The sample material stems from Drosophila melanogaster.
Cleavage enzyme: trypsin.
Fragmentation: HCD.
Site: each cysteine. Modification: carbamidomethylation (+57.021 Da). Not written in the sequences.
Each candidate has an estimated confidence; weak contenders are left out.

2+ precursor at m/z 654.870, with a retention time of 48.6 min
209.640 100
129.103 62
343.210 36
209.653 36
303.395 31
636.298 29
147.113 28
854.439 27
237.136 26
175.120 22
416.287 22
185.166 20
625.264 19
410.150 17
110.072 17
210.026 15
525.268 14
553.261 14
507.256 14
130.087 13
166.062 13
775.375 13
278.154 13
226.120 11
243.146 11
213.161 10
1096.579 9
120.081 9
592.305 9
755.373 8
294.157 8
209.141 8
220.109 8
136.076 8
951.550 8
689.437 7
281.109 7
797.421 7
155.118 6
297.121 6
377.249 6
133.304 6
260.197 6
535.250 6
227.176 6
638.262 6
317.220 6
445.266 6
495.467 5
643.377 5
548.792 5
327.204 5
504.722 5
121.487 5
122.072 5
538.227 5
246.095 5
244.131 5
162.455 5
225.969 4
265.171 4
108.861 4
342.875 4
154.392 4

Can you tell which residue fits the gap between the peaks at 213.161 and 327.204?
The residue matching the gap of 114.043 is asparagine (N), residue mass 114.043.

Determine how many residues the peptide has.
Peptide length = 12 residues.

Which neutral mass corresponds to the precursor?
Multiplying (m/z − 1.00728) by 2 gives a neutral mass of 1307.725 Da.

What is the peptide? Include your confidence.
* LVNKGHEDVGLK, very high

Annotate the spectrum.
- 110.072: immonium H
- 129.103: y(1)-H2O
- 130.087: y(1)-NH3
- 147.113: y(1)
- 185.166: a(2)
- 213.161: b(2)
- 260.197: y(2)
- 317.220: y(3)
- 327.204: b(3)
- 416.287: y(4)
- 525.268: b(10)^2+
- 548.792: y(10)^2+
- 797.421: y(7)
- 854.439: y(8)
- 1096.579: y(10)